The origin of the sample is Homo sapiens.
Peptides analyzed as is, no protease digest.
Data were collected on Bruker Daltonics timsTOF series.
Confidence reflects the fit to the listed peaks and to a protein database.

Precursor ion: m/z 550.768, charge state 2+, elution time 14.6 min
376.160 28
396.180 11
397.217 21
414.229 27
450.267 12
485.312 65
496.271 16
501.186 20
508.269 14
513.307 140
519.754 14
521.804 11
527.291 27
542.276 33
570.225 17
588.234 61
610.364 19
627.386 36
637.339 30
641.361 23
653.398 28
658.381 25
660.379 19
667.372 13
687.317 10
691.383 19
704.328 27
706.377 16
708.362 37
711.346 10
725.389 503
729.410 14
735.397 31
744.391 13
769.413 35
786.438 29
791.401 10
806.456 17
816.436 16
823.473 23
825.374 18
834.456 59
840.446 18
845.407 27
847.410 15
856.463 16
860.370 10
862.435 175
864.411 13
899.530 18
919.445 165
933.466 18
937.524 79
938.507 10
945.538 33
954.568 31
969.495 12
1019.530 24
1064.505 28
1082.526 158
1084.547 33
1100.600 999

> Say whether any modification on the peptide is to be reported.
No modifications to list.

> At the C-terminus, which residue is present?
Tyrosine, symbol Y.

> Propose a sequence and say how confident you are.
RGISVPDHGY
Probability correct: 90%

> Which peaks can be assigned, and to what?
376.160: y(3); 397.217: b(4)-NH3; 414.229: b(4); 485.312: a(5); 496.271: b(5)-NH3; 513.307: b(5); 542.276: parent-NH3 2+; 570.225: y(5)-H2O; 588.234: y(5); 610.364: b(6); 687.317: y(6); 708.362: b(7)-NH3; 725.389: b(7); 834.456: a(8); 845.407: b(8)-NH3; 862.435: b(8); 919.445: b(9)

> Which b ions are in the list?
b4, b5, b6, b7, b8 and b9.

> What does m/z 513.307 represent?
m/z 513.307 is due to b(5), that is, the first 5 residues (RGISV), charge 1+.

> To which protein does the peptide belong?
Frizzled-1 (FZD1, Q9UP38), residues 106 to 115.

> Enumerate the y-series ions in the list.
y3, y5 and y6.